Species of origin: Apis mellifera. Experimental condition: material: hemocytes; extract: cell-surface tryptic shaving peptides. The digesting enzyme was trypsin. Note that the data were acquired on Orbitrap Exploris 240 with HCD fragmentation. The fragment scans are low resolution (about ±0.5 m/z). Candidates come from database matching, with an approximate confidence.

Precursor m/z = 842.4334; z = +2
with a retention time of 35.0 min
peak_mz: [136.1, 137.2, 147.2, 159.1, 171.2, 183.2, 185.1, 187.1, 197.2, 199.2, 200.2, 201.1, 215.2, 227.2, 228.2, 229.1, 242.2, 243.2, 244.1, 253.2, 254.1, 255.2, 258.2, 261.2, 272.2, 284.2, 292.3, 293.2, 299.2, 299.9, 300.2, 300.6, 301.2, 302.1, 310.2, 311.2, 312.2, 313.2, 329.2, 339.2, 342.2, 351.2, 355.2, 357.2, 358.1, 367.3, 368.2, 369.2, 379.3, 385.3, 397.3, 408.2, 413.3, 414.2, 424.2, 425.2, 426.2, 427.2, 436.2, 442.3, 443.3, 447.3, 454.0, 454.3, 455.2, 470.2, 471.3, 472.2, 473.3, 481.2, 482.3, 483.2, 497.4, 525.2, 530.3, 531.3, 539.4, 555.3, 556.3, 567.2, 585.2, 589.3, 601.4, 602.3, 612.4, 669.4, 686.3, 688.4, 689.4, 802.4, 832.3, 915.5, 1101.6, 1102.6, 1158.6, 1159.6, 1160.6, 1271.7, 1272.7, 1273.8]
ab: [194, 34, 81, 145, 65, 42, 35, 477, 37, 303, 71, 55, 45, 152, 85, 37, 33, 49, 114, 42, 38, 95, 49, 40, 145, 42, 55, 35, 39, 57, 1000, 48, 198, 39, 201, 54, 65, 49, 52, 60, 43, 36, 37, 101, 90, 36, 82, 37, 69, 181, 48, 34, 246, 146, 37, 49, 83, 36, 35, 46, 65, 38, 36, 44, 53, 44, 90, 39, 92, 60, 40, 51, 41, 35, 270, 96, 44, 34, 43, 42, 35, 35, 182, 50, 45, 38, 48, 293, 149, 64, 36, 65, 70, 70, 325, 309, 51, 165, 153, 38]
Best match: GEIIIGGENISAGYYK
Reliability: 99%
Mods: none
Monoisotopic mass: 1682.8516 Da
Precursor error: +0.4 ppm
Matched intensity: 49%
Bond coverage: 12 of 15
Protein's organism: Apis mellifera
Stretches of unproven order: G1-E2, G7-E8, N9-I10
Annotated peaks: 300.2 = b3 | 187.1 = b2 | 1158.6 = y11 | 688.4 = y6 | 530.3 = y4 | 413.3 = b4 | 310.2 = y2 | 136.1 = Imm-Y | 601.4 = y5 | 385.3 = a4 | 1271.7 = y12 | 1272.7 = y12 isotope | 689.4 = y6 isotope | 159.1 = a2 | 272.2 = a3 | 531.3 = y4 isotope | 473.3 = y3 | 147.2 = y1 | 1101.6 = y10 | 915.5 = y8 | 602.3 = y5 isotope | 612.4 = a7